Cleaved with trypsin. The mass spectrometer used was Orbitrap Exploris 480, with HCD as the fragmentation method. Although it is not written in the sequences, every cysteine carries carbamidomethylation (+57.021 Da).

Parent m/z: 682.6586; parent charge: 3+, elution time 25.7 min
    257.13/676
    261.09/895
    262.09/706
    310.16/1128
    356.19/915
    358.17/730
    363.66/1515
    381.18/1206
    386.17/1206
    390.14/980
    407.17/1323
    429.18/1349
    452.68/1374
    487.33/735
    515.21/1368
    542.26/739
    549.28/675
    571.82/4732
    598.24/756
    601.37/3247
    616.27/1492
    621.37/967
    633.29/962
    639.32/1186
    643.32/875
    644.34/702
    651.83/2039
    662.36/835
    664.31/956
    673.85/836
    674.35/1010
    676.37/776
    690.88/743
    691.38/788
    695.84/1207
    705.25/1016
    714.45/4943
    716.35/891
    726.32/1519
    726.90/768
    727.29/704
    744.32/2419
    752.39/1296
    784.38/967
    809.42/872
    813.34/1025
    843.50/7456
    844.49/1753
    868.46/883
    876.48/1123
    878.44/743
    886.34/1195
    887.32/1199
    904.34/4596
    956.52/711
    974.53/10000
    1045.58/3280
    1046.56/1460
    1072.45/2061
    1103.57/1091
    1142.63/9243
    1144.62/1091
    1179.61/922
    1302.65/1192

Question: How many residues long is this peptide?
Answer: 18 residues long.

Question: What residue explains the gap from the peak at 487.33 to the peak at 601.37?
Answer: With a residue mass of 114.04, asparagine (N) matches the gap of 114.04.

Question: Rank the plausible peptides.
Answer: AQGEETQCPAMEINQLVK
Probability correct: 0.99

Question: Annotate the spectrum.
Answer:
y8 974.53
y10 1142.63
y7 843.50
y6 714.45
y10²⁺ 571.82
b8 904.34
y9 1045.58
y5 601.37
b7 744.32
b10 1072.45
y11²⁺ 651.83
b7-H2O 726.32
b5 515.21
internal PAME 429.18
b4 386.17
b8-NH3 887.32
b8-H2O 886.34
y11 1302.65
internal TQC 390.14
internal INQ 356.19
internal ME 261.09
y11-NH3²⁺ 643.32
b6-H2O 598.24
y4 487.33
a4 358.17
y8-H2O 956.52
b7-NH3 727.29
b3 257.13